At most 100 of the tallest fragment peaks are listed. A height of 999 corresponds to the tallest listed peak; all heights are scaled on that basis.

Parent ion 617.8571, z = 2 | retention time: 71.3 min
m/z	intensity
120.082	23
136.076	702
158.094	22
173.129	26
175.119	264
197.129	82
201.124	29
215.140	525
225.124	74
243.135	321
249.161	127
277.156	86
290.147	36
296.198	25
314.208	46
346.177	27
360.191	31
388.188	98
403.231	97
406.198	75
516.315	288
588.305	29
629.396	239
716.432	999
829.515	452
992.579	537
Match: ELYLSILIDR
Est. probability: 0.99
Other contenders: none close
Modified residues: none
Formula: C57H95N13O17
Calculated monoisotopic mass: 1233.6969 Da
Precursor mass error: +2.2 ppm
Matched intensity: 97%
Bond coverage: 8 of 9
Taxon: Brucella abortus
Observed mass: 1233.700 Da
Residues the ladder does not order: E1-L2
Peak labels: 136.076 (imm Y), 158.094 (y1-17), 173.129 (internal-LS-28), 175.119 (y1), 201.124 (internal-LS), 215.140 (a2), 225.124 (b2-18), 243.135 (b2), 249.161 (internal-LY-28), 277.156 (internal-LY), 290.147 (y2), 296.198 (internal-LSI-18), 314.208 (internal-LSI), 388.188 (b3-18), 403.231 (y3), 406.198 (b3), 516.315 (y4), 588.305 (b5-18), 629.396 (y5), 716.432 (y6), 829.515 (y7), 992.579 (y8)

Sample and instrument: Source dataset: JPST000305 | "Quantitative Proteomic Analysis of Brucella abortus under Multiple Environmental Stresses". organism=Brucella abortus. The sample: strain: 104-M; material: cells. Proteolysis: trypsin. Instrument for these spectra: Q Exactive.